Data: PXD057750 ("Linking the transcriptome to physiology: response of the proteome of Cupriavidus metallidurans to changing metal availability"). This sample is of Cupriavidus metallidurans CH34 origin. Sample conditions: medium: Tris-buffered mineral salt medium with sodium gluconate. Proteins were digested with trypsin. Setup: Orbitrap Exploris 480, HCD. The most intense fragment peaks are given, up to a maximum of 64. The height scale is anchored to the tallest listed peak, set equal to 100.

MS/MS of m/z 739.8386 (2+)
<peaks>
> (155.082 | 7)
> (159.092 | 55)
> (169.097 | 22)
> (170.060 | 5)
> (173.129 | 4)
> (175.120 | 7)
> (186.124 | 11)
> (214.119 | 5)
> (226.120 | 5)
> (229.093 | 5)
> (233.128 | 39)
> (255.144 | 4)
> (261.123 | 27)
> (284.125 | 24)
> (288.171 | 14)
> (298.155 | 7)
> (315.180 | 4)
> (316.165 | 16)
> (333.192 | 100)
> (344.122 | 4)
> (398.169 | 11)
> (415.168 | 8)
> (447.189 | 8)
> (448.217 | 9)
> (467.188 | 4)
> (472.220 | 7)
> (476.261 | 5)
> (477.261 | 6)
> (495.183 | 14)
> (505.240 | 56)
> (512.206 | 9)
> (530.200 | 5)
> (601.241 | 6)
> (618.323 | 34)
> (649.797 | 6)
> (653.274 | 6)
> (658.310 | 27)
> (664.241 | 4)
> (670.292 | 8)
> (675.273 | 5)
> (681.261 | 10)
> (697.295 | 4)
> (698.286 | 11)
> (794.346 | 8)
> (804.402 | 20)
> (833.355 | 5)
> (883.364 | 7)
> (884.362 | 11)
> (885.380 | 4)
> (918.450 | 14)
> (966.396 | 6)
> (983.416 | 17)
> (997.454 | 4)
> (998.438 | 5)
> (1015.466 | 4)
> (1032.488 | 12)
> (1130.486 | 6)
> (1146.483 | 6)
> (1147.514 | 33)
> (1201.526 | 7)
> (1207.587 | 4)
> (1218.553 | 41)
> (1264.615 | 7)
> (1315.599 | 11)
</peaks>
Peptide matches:
1) YPADNNWLGDWK, probability 0.99
PTMs: none | Explained intensity: 74% | Protein match: Sulfur oxidation protein (SoxX) (soxX, Q1LHT5) | Neutral mass: 1477.663 Da | Stretches of unproven order: W11-K12
Ion assignments: y2 333.19, y3 448.22, y4 505.24, y5 618.32, y6 804.40, y7 918.45, y8 1032.49, y9 1147.51, y10 1218.55, y11 1315.60, y11 2+ 658.31, b2 261.12, b4 447.19, b6 675.27, b10 1146.48, y2-H2O 315.18, y2-NH3 316.17, y8-NH3 1015.47, y9-NH3 1130.49, y10-NH3 1201.53, y11-NH3 2+ 649.80, a2 233.13, internal PA 169.10, internal NN 229.09, internal PAD 284.13, internal DNN 344.12, internal PADN 398.17, internal WLGD 472.22, internal PADNN 512.21, internal DNNW 530.20, internal PADNNW 698.29, imm. W 159.09